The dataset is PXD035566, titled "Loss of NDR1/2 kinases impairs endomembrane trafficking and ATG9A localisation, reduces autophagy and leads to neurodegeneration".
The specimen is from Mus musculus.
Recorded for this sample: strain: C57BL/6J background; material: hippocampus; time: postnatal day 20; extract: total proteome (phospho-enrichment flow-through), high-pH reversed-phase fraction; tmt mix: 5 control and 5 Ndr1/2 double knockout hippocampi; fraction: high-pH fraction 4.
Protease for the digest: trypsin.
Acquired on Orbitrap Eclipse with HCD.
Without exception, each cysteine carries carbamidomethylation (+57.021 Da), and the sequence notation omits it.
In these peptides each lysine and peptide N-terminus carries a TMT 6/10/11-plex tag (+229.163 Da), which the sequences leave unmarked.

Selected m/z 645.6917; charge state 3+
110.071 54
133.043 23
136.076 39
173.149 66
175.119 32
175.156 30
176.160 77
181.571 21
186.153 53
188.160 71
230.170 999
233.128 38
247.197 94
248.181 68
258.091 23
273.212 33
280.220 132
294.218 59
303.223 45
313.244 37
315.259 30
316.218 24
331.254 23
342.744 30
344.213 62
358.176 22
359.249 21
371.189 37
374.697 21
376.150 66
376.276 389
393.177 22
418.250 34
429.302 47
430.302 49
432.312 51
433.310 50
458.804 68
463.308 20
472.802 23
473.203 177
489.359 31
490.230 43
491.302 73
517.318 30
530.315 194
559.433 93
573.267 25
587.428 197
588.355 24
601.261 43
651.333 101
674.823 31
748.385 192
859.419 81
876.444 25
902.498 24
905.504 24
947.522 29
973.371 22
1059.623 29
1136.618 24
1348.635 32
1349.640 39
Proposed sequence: KPPYDQPCDK - high, 99%
Theoretical neutral mass: 1934.0540 Da | Precursor mass error: -0.4 ppm | Matched intensity: 64% | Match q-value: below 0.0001 | Source protein: MAGUK p55 subfamily member 3 (Mpp3, O88910) | Organism: Mus musculus
Peak labels: 376.276 [y1 +K] | 491.302 [y2 +D] | 651.333 [y3 +C] | 748.385 [y4 +P] | 374.697 [y4 2+] | 876.444 [y5 +Q] | 1348.635 [y9] | 674.823 [y9 2+] | 587.428 [b1 +K] | 294.218 [b1 2+] | 342.744 [b2 2+ +P] | 472.802 [b4 2+ +PY] | 1059.623 [b5 +D] | 530.315 [b5 2+] | 359.249 [y1-NH3] | 859.419 [y5-NH3] | 559.433 [a1] | 358.176 [int(PPY)] | 376.150 [int(PYD)] | 473.203 [int(PPYD)] | 601.261 [int(PPYDQ)] | 133.043 [C(cam) immonium] | 136.076 [Y immonium] | 230.170 [cleaved tag] | 1349.640 [y9 M+1]